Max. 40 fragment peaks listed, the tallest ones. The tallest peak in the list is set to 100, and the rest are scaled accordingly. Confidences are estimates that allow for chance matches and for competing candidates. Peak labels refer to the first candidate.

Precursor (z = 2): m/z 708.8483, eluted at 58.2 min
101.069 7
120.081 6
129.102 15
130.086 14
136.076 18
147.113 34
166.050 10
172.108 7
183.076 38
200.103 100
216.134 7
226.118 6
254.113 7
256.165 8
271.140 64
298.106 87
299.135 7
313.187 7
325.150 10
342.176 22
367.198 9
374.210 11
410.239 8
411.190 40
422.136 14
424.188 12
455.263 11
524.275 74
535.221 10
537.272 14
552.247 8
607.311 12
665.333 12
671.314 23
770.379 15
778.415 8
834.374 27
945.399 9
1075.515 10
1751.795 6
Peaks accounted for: [(200.103, "b2+"), (298.106, "y2+"), (524.275, "y4+"), (271.140, "b3+"), (411.190, "y3+"), (183.076, "b2-NH3+"), (147.113, "y1+"), (834.374, "y6+"), (671.314, "y5+"), (342.176, "b4+"), (136.076, "Imm-Y"), (129.102, "y1-H2O+"), (770.379, "y6-CH4SO+"), (130.086, "y1-NH3+"), (537.272, "int YM[Oxidation]LL"), (607.311, "y5-CH4SO+"), (424.188, "int YM[Oxidation]L"), (455.263, "b5+"), (374.210, "int M[Oxidation]LL"), (1075.515, "y8+"), (325.150, "b4-NH3+"), (945.399, "y7-NH3+"), (552.247, "int LQYM[Oxidation]"), (256.165, "int AAL"), (313.187, "int ALQ"), (254.113, "b3-NH3+"), (172.108, "a2+"), (101.069, "Imm-Q")]
Match: AQAALQYM[Oxidation]LLC[Trioxidation]K [highly likely, 90%]
PTMs: oxidation on M8 and trioxidation on C11
Formula: C60H101N15O20S2
Monoisotopic mass: 1415.6789 Da
Precursor mass error: +2.2 ppm
Intensity explained: 87%
Precursor neutral mass: 1415.682 Da
Order taken from the database: A1-Q2

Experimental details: Source species: Sordaria macrospora. Sample conditions: strain: R19027 (wild type); genotype: wild type; genome: PRJNA391581; material: mycelium; time: 7 days; medium: BMM liquid medium; method: trypsin digestion, pH 8. Protein digestion was performed with trypsin.